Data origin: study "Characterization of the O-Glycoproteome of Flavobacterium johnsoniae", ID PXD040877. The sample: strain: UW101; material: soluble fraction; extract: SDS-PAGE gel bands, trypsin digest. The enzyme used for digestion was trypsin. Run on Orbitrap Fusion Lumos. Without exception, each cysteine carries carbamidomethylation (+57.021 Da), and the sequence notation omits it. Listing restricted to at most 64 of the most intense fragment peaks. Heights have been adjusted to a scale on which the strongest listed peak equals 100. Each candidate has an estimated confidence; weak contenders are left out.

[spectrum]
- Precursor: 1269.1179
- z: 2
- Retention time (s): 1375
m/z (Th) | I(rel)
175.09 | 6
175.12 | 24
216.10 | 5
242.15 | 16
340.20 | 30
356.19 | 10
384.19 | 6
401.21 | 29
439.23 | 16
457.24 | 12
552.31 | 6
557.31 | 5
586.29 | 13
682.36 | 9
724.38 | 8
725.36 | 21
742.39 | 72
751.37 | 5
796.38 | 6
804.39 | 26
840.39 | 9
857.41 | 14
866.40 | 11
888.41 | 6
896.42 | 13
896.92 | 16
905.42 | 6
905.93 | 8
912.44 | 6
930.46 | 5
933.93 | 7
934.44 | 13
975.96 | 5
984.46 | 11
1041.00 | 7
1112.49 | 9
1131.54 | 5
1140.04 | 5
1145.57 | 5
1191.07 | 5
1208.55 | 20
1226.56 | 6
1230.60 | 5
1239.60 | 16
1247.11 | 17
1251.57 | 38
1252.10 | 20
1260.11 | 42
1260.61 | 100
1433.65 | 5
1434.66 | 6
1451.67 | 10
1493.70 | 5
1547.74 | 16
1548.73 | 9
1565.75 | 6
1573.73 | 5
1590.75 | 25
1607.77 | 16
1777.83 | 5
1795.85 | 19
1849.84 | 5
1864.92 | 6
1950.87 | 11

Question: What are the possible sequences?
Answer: LQNTITGW[+15.9949]PGGKPNAEDANRPER
Confidence: 90%

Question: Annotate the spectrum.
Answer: 175.12 [y1+ +R], 401.21 [y3+ +PE], 557.31 [y4+ +R], 742.39 [y6+ +AN], 857.41 [y7+ +D], 1607.77 [y15+], 804.39 [y15++], 905.42 [y16++ +W[+15.9949]], 933.93 [y17++ +G], 984.46 [y18++ +T], 1041.00 [y19++ +I], 242.15 [b2+ +LQ], 356.19 [b3+ +N], 457.24 [b4+ +T], 930.46 [b8+], 1795.85 [b17+], 384.19 [y3-NH3+], 724.38 [y6-H2O+], 725.36 [y6-NH3+], 840.39 [y7-NH3+], 1251.57 [y11-NH3+], 1493.70 [y14-NH3+], 1590.75 [y15-NH3+], 896.42 [y16-H2O++], 1950.87 [y18-NH3+], 975.96 [y18-NH3++], 1140.04 [y21-NH3++], 439.23 [b4-H2O+], 552.31 [b5-H2O+], 912.44 [b8-H2O+], 1777.83 [b17-H2O+], 1849.84 [b18-NH3+], 1260.11 [precursor-H2O++], 1260.61 [precursor-NH3++], 216.10 [int. NT], 340.20 [int. KPN], 896.92 [y16-H2O++ 13C], 905.93 [y16++ 13C], 934.44 [y17++ 13C]